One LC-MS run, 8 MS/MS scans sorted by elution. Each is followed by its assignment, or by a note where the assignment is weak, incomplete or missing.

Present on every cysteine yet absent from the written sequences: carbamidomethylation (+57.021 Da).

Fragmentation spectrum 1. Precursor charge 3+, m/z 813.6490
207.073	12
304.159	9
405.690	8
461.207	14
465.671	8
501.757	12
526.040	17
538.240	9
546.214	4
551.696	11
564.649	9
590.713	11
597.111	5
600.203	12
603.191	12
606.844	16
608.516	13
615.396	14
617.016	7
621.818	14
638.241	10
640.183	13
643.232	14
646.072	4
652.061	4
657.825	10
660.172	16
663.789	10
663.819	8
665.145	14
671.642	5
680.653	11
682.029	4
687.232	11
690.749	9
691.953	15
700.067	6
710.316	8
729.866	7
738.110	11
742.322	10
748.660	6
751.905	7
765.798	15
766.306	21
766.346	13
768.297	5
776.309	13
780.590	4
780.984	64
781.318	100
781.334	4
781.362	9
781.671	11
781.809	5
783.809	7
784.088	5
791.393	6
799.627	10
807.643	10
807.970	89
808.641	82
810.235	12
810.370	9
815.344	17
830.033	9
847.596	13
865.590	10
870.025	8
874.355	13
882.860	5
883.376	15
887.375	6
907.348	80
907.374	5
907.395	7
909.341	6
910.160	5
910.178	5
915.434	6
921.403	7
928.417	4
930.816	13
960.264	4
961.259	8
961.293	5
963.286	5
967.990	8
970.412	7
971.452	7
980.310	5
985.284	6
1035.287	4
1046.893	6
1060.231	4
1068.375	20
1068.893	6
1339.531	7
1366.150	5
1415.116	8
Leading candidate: not identified

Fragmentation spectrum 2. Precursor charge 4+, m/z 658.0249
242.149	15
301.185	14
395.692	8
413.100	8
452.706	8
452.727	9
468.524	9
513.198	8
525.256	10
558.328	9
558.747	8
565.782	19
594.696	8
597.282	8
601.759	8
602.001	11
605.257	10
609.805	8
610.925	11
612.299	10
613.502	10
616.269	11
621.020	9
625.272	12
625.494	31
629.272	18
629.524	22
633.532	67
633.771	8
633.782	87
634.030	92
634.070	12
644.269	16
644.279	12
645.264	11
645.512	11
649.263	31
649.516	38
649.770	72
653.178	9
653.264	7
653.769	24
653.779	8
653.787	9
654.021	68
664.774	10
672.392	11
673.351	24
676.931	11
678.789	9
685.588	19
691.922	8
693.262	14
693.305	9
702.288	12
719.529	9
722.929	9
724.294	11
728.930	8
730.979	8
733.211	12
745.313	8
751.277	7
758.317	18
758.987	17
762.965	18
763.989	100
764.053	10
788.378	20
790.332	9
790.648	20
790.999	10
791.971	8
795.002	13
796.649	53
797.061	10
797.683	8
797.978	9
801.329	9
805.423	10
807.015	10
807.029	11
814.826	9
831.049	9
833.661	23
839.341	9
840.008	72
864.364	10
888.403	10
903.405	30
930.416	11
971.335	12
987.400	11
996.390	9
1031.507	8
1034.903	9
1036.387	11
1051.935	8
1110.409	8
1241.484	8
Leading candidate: LQT(ph)DEEREKN(deam)GSEEDDDEKPGK
Estimated probability: 75%
Next best: LQTDEEREKNGS(ph)EEDDDEKPGK selected as M+1 - 10%; something else - 15%
Fragment matches (best match): 301.185 is y3 +PGK | 558.328 is y5 +EK | 673.351 is y6 +D | 788.378 is y7 +D | 903.405 is y8 +D | 653.264 is y12^2+ | 796.649 is y20^3+ | 839.341 is y21^3+ +Q | 242.149 is b2 +LQ | 605.257 is b9^2+ | 1036.387 is b17^2+ | 644.269 is y12-H2O^2+ | 702.288 is y13-NH3^2+ | 790.332 is b13-H2O^2+ | 987.400 is b17-H3PO4^2+ | 1051.935 is b18-H3PO4^2+ | 633.532 is p-H3PO4^4+ | 653.769 is p-NH3^4+ | 633.782 is p-H3PO4^4+ isotope | 634.030 is p-H3PO4^4+ 2nd isotope | 654.021 is p-NH3^4+ isotope

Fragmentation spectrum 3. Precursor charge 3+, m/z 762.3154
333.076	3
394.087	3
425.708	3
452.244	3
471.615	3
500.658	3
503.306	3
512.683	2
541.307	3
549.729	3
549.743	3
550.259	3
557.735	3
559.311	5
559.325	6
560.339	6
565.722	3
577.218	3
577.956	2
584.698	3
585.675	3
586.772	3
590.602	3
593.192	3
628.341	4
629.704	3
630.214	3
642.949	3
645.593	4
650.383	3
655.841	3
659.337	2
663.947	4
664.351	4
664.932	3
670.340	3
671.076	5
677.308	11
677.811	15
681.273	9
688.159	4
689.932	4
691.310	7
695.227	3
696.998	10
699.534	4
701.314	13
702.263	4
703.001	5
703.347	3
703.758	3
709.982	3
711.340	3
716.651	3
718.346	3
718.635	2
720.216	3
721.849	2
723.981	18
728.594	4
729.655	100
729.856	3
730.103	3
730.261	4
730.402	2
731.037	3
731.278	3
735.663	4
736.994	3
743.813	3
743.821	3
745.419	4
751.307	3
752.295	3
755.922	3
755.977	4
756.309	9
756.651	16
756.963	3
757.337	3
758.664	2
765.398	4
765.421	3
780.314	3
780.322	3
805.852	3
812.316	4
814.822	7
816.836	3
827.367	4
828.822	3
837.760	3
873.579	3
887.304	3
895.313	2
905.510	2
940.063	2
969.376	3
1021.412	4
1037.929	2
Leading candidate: DKPRS(ph)TS(ph)PAGQHHS(ph)PISSR
Estimated probability: 50%
Next best: DKPRST(ph)S(ph)PAGQHHS(ph)PISSR - 20%; something else - 30%
Fragment matches (best match): 559.325 is y5 | 677.308 is y12^2+ | 1021.412 is y17^2+ | 681.273 is y17^3+ | 780.314 is b13^2+ | 541.307 is y5-H2O | 628.341 is y6-H3PO4 | 765.398 is y7-H3PO4 | 752.295 is y13-NH3^2+ | 814.822 is b14-H3PO4^2+ | 729.655 is p-H3PO4^3+ | 756.309 is p-H2O^3+ | 756.651 is p-NH3^3+ | 677.811 is y12^2+ isotope

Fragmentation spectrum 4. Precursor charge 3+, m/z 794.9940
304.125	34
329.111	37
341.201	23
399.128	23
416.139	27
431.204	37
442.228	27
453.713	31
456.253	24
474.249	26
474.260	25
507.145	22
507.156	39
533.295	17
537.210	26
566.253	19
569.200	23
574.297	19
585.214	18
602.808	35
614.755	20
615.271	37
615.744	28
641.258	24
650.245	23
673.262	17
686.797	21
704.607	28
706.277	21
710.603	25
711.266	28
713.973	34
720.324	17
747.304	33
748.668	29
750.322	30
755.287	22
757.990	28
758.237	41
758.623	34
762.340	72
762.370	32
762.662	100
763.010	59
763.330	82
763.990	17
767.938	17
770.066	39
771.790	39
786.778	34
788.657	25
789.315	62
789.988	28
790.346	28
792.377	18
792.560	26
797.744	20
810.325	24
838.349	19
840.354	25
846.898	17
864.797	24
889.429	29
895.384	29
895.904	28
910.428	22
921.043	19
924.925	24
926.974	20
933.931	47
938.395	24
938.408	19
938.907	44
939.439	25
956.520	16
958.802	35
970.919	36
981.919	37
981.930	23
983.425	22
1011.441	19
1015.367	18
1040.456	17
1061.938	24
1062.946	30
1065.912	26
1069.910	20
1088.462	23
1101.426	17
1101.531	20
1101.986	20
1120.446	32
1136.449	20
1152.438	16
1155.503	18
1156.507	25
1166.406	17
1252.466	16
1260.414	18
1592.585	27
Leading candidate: GSDCSSLSESESTKGS(ph)ADCLPK selected as M+1
Estimated probability: 45%
Next best: something else - 55%
Fragment matches: 1156.507 is y10 | 686.797 is y12^2+ +ES | 838.349 is y15^2+ +SES | 938.408 is y17^2+ +SL | 981.919 is y18^2+ +S | 1061.938 is y19^2+ +C | 507.145 is b5 | 1069.910 is b20^2+ | 889.429 is y17-H3PO4^2+ | 788.657 is p-H2O^3+ | 938.907 is y17^2+ isotope

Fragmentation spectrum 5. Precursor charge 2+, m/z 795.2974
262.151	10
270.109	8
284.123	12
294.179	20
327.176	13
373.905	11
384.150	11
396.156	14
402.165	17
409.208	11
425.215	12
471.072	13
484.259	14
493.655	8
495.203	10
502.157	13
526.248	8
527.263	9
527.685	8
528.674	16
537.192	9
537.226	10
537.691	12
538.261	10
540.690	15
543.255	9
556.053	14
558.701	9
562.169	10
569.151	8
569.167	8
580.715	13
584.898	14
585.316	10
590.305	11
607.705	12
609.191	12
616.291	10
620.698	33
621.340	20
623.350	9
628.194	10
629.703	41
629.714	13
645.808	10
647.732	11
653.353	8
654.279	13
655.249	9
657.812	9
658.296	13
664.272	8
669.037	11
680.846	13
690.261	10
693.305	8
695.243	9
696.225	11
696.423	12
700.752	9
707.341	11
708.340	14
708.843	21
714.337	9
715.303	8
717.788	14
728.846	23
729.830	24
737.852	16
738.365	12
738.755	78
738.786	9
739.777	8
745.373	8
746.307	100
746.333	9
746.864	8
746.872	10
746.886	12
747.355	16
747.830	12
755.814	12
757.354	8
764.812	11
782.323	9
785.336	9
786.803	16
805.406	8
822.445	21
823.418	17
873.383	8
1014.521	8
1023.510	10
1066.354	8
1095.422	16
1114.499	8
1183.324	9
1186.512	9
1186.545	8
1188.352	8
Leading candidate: LPDAES(ph)DEDEDFK
Estimated probability: 85%
Next best: something else - 15%
Modified residues: phosphorylation on S6
Matched intensity: 19%
Source protein: Septin-2 (SEPTIN2, Q15019)
Location: 213-225
Organism: Homo sapiens
Fragment matches: 294.179 is y2 +FK | 409.208 is y3 +D | 538.261 is y4 +E | 782.323 is y6 +ED | 738.755 is y12^2+ | 526.248 is b5 | 1095.422 is y9-H3PO4 | 746.307 is p-H3PO4^2+

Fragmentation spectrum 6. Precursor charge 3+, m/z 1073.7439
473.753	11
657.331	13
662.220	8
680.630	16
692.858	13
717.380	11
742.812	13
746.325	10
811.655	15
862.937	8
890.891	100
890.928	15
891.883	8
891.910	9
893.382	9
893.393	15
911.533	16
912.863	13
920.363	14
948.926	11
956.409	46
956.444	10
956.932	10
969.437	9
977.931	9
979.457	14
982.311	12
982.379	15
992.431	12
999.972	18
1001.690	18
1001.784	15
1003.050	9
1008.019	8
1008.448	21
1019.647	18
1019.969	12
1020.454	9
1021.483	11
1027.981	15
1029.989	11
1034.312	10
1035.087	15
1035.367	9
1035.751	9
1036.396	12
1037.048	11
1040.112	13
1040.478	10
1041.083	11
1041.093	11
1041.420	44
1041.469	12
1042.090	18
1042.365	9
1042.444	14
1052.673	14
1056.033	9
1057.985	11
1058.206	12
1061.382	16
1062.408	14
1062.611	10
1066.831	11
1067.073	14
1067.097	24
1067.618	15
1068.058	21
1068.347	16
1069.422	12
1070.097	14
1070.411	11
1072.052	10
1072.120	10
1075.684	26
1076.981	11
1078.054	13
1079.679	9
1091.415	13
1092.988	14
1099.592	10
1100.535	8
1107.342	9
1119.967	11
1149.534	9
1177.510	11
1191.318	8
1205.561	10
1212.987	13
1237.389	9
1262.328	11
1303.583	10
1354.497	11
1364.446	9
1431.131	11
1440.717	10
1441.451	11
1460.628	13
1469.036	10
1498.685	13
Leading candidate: not identified

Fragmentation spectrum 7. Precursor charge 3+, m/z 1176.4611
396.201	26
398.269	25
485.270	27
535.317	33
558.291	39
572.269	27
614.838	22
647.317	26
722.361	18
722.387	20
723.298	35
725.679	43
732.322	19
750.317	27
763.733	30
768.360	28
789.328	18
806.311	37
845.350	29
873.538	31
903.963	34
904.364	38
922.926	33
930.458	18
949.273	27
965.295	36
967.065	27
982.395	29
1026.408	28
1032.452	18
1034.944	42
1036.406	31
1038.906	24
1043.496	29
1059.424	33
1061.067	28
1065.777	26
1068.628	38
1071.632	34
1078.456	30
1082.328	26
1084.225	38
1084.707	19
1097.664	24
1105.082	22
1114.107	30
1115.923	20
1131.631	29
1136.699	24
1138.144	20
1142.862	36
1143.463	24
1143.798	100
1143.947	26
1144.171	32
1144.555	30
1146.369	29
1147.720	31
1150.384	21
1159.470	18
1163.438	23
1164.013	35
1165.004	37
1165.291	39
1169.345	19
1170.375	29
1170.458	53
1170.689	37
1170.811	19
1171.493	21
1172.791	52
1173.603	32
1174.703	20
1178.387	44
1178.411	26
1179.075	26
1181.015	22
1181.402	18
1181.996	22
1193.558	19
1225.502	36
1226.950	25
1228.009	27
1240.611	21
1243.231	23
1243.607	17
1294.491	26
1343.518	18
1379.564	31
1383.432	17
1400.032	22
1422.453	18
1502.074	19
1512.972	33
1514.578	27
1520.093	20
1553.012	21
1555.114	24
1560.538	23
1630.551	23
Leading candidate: REESPMDVDQPS(ph)PSAQDTQS(ph)IAS(ph)DGTPQGEK
Estimated probability: 15%
Next best: REESPMDVDQPS(ph)PSAQDTQSIAS(ph)DGT(ph)PQGEK - 15%; REESPMDVDQPS(ph)PSAQDTQS(ph)IASDGT(ph)PQGEK - 10%; something else - 60%
Fragment matches (best match): 558.291 is y5 | 1038.906 is y19^2+ | 845.350 is b7 | 1059.424 is b9 +VD | 1379.564 is y13-H3PO4 | 1143.798 is p-H3PO4^3+ | 1170.458 is p-H2O^3+

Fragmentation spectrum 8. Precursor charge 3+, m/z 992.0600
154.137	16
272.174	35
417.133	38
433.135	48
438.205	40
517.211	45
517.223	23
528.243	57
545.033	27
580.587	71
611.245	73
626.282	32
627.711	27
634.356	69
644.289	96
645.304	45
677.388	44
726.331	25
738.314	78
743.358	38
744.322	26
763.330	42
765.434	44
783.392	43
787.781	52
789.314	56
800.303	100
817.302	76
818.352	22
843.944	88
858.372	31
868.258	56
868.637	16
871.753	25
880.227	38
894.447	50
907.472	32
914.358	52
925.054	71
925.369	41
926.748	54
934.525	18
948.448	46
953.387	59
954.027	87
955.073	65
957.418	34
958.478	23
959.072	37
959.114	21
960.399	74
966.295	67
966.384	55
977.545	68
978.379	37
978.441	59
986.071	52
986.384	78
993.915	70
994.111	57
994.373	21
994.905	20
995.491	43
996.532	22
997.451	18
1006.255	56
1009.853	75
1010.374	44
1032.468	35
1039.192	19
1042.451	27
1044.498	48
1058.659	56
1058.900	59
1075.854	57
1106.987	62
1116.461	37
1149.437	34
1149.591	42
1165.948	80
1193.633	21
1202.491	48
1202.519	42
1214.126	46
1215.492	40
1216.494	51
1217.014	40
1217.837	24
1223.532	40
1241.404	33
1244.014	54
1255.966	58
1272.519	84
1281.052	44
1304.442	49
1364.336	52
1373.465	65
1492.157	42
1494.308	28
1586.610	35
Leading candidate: no peptide assigned

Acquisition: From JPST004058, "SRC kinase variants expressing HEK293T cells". The sample material stems from Homo sapiens. Digest: trypsin.